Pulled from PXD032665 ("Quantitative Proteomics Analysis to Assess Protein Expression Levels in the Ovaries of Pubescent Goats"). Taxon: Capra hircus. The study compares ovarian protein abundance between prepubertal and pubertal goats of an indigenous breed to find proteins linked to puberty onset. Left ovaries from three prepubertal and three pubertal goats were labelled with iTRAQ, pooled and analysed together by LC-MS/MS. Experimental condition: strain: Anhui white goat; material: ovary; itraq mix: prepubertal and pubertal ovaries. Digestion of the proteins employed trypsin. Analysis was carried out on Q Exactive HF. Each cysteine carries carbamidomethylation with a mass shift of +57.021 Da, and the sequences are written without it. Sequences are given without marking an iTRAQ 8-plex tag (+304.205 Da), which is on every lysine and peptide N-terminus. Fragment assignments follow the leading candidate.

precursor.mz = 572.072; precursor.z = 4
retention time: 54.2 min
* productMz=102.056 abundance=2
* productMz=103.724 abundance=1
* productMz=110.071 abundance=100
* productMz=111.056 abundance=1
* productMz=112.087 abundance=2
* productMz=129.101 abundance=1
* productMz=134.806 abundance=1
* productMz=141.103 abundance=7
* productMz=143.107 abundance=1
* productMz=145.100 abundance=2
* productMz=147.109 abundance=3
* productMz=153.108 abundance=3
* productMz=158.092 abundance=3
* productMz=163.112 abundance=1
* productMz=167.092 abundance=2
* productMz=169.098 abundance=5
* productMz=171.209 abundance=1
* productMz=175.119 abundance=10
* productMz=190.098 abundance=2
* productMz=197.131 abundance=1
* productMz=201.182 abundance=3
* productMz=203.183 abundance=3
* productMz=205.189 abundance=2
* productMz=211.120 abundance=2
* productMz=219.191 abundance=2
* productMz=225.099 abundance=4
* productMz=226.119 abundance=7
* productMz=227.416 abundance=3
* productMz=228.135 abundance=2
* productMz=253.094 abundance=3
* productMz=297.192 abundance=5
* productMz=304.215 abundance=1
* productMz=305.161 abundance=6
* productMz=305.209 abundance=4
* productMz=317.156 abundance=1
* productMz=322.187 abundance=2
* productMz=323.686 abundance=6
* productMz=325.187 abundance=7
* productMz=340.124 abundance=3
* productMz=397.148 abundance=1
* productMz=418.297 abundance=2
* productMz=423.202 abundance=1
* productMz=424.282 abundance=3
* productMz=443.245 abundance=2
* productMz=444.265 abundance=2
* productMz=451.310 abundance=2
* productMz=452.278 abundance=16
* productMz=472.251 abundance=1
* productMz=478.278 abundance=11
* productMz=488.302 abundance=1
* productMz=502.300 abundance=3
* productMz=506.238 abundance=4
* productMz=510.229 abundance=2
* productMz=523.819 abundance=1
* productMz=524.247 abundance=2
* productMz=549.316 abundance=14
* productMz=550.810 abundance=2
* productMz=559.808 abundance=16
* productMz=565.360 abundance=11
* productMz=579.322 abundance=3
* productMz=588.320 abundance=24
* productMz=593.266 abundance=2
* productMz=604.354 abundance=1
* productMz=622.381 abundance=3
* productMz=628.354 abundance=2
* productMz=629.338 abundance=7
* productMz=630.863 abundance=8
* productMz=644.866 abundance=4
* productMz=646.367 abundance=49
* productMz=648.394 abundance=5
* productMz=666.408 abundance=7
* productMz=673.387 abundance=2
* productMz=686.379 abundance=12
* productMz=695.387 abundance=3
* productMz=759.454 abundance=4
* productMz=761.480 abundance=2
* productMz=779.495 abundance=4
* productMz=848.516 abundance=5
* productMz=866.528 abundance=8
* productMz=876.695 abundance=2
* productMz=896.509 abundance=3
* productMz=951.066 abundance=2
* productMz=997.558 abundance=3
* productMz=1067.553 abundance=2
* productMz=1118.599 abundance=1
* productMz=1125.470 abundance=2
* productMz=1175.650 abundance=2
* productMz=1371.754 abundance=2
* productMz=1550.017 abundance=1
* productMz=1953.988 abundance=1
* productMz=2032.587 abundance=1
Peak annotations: y(1) 175.119, y(2) 322.187, y(4) 478.278, y(5) 549.316, y(6) 646.367, y(6)++ 323.686, y(7) 759.454, y(8) 896.509, y(9) 997.558, b(1) 452.278, b(2) 565.360, b(3) 666.408, b(4) 779.495, b(5) 866.528, b(6)++ 502.300, b(7) 1118.599, b(7)++ 559.808, b(8) 1175.650, b(8)++ 588.320, b(9)++ 644.866, b(10)++ 695.387, y(1)-NH3 158.092, y(2)-NH3 305.161, y(6)-NH3 629.338, b(3)-H2O 648.394, b(4)-H2O 761.480, b(5)-H2O 848.516, b(7)-H2O++ 550.810, b(8)-H2O++ 579.322, b(10)-H2O 1371.754, b(10)-H2O++ 686.379, a(1) 424.282, int. PA-CO 141.103, int. PA 169.098, int. SH 225.099, int. PAG 226.119, int. AGV 228.135, int. HN(deam) 253.094, int. PAGV 325.187, int. SHN(deam) 340.124, int. SHN(deam)G 397.148, imm. H 110.071, imm. R-NH3 112.087
Rank 1: FLTLSHN(deam)GLTHLPAGVFR [very strong]
Molecular formula: C99[13C]7H165N28[15N]O27 | Calculated monoisotopic mass: 2284.2635 Da | Matched intensity: 80% | Backbone bonds with an ion: 16 of 17 | Residues whose order the peaks leave open: G15-V16